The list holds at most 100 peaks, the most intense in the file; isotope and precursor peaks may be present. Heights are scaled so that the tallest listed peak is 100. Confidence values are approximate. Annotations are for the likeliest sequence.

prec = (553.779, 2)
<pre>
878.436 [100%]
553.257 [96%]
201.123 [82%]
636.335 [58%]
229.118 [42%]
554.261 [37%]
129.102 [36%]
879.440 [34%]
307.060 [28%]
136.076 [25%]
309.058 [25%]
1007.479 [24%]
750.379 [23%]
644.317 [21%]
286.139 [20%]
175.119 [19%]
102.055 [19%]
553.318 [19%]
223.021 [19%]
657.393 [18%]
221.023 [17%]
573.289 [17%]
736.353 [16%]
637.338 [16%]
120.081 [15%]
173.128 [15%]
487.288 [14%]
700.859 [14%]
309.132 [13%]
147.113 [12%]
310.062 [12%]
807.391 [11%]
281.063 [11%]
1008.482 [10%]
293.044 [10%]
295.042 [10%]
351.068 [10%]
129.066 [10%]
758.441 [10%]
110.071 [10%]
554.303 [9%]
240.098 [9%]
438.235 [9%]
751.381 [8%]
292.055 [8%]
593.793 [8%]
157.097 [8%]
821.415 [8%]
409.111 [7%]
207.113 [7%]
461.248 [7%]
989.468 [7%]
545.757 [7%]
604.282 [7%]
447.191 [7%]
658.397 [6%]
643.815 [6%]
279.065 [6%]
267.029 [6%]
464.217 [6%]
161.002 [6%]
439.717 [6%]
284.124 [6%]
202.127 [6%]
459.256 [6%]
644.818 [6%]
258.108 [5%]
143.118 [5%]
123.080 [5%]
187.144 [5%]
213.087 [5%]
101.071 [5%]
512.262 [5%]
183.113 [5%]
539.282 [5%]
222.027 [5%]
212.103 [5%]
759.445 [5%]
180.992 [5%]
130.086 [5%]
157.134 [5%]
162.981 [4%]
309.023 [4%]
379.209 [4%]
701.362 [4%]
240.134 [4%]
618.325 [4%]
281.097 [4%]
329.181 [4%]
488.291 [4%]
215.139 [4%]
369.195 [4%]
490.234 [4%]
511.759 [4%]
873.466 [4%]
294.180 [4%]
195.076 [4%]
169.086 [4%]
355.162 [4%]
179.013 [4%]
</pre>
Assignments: 147.113 y1, 294.180 y2, 438.235 y4, 539.282 y5, 636.335 y6, 750.379 y7, 821.415 y8, 878.436 y9, 1007.479 y10, 229.118 b2, 286.139 b3, 129.102 y1-H2O, 130.086 y1-NH3, 618.325 y6-H2O, 989.468 y10-H2O, 201.123 a2, 240.098 int. EGA-H2O, 258.108 int. EGA, 102.055 imm. E, 120.081 imm. F, 202.127 a2 13C, 637.338 y6 13C, 751.381 y7 13C, 879.440 y9 13C, 1008.482 y10 13C
Putative peptide: VEGANPTGSFK
P(correct): 0.99
Modified residues: none; Theoretical neutral mass: 1105.5404 Da; Bond coverage: 9 of 10; Neutral mass: 1105.543 Da; Residues the ladder does not order: G8-S9
Probably mixed in: ETAAYGHFGR [z=2] - 175.119 y1, 379.209 y3, 573.289 y5, 736.353 y6, 807.391 y7

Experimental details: Digestion of the proteins employed trypsin. Note that the data were acquired on Orbitrap Exploris 480 with HCD fragmentation.